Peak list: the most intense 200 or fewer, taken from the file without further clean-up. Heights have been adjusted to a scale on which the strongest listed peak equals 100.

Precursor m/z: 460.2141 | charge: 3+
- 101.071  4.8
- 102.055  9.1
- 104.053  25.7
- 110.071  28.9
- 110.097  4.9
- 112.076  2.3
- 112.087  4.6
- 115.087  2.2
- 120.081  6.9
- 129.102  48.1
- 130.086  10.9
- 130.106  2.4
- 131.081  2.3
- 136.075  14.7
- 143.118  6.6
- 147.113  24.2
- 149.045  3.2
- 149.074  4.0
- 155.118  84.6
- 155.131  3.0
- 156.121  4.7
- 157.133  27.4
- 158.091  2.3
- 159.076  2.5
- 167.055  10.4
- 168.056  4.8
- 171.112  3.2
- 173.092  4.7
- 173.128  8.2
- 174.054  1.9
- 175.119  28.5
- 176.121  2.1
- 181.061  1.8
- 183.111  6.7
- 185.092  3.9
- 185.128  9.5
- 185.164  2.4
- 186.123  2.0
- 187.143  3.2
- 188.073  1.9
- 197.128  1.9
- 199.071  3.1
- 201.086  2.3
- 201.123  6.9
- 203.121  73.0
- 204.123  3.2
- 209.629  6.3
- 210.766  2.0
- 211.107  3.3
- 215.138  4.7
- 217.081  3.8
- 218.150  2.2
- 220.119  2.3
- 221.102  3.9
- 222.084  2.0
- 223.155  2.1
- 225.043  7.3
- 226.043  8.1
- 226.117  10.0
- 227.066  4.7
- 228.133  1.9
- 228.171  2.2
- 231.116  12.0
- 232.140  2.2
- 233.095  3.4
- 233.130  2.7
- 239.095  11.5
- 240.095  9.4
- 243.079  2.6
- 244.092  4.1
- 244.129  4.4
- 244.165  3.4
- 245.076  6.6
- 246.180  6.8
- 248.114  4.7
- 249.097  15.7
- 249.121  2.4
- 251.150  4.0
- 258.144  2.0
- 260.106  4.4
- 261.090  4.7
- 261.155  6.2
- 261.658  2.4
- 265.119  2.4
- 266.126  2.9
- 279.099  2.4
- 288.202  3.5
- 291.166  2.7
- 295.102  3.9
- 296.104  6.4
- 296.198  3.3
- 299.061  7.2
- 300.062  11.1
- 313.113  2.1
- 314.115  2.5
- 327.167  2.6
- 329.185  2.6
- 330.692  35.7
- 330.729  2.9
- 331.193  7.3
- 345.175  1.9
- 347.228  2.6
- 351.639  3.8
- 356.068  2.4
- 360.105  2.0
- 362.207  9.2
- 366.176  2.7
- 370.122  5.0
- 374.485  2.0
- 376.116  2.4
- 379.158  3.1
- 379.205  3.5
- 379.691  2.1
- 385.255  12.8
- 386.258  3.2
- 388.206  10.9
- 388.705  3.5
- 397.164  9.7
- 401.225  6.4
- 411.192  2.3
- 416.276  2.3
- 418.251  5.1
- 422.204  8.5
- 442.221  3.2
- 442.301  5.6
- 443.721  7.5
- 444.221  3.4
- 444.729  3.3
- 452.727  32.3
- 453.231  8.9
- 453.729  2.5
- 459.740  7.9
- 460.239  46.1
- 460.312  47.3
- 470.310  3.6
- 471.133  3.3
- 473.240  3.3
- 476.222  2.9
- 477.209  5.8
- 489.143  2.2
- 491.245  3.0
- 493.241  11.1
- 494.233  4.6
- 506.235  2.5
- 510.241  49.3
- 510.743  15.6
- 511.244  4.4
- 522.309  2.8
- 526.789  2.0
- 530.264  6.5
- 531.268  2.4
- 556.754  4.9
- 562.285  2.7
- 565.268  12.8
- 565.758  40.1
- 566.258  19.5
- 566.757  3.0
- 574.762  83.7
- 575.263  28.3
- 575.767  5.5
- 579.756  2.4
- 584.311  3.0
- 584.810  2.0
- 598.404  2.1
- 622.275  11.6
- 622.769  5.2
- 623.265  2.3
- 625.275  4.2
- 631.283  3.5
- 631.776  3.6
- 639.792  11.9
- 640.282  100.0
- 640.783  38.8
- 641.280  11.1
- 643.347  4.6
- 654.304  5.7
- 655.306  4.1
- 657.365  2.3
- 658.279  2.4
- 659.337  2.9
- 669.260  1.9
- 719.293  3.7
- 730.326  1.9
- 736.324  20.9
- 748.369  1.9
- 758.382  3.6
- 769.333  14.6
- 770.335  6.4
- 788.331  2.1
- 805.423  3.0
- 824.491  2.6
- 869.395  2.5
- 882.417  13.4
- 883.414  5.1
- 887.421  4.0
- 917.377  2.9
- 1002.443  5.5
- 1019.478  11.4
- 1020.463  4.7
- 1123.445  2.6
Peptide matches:
#1 VMEDEDLESRR 99%
Modifications: none; Elemental formula: C54H91N17O23S; Calculated monoisotopic mass: 1377.6194 Da; Error: +0.7 ppm; Cleavages seen: 8 of 10; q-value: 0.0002; Residues the ladder does not order: L7-E8, S9-R10
Identified fragments: imm(E) = 102.055, imm(M) = 104.053, imm(R-NH3) = 112.087, y_1-NH3 = 158.091, y_1 = 175.119, y_1+i = 176.121, internal-ES-H2O = 199.071, a_2 = 203.121, a_2+i = 204.123, y_3^2 = 209.629, internal-ES = 217.081, internal-ED-H2O = 227.066, b_2 = 231.116, internal-ME-CO = 233.095, internal-ME-H2O = 243.079, internal-ED = 245.076, internal-ME = 261.090, y_5^2 = 330.692, y_5^2+i = 331.193, internal-DED = 360.105, internal-MED = 376.116, y_6-H2O^2 = 379.205, y_6-NH3^2 = 379.691, y_6^2 = 388.206, y_6^2+i = 388.705, y_3-NH3 = 401.225, y_3 = 418.251, y_7-H2O^2 = 443.721, y_7-H2O^2+i = 444.221, y_7^2 = 452.727, y_7^2+i = 453.231, y_7^2+2i = 453.729, internal-EDED = 489.143, y_8^2 = 510.241, y_8^2+i = 510.743, y_8^2+2i = 511.244, y_4-NH3 = 530.264, y_4-NH3+i = 531.268, y_9-H2O^2 = 565.758, y_9-H2O^2+i = 566.258, y_9-H2O^2+2i = 566.757, y_9^2 = 574.762, y_9^2+i = 575.263, y_9^2+2i = 575.767, y_10^2 = 640.282, y_10^2+i = 640.783, y_10^2+2i = 641.280, y_5-NH3 = 643.347, y_6-NH3 = 758.382, y_7-NH3 = 887.421, y_8-NH3 = 1002.443, y_8 = 1019.478

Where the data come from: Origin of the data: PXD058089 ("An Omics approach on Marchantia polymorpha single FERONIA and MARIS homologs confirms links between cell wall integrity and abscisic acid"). organism=Marchantia polymorpha. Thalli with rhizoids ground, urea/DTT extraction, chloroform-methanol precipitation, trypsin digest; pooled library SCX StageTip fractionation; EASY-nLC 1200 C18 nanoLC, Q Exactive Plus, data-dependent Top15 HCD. The sample: run type: fraction series; material: thallus with rhizoids; pooled conditions: Tak-1, Tak-2, Mpfer-1, Mpmri-1; extract: strong cation exchange fractionation; fraction: SCX fraction 7. Proteolysis: trypsin. MS instrument: Q Exactive Plus | fragmentation: HCD.